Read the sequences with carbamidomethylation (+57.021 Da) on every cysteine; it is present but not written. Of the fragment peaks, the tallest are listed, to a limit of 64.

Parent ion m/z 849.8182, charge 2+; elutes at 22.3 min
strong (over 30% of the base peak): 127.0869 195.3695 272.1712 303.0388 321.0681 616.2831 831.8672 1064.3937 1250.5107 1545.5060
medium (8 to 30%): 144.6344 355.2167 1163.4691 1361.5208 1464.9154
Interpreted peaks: y(2) = 272.1712, y(5) = 616.2831, y(8) = 1064.3937, y(9) = 1163.4691, y(10) = 1250.5107, b(2) = 321.0681, y(11)-17 = 1361.5208
Ranked matches:
1. CCQSVCCQPSCPR (0.99)
Modified residues: only the fixed ones; Calculated mass: 1697.6201 Da; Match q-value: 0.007

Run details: Conditions of this sample: organism: soil microbial community; material: topsoil (0-10 cm, composite); extract: SDS boiling extraction, in-gel tryptic digest. Proteolytic enzyme: trypsin. Fragmentation was carried out by HCD, with Q Exactive as the instrument.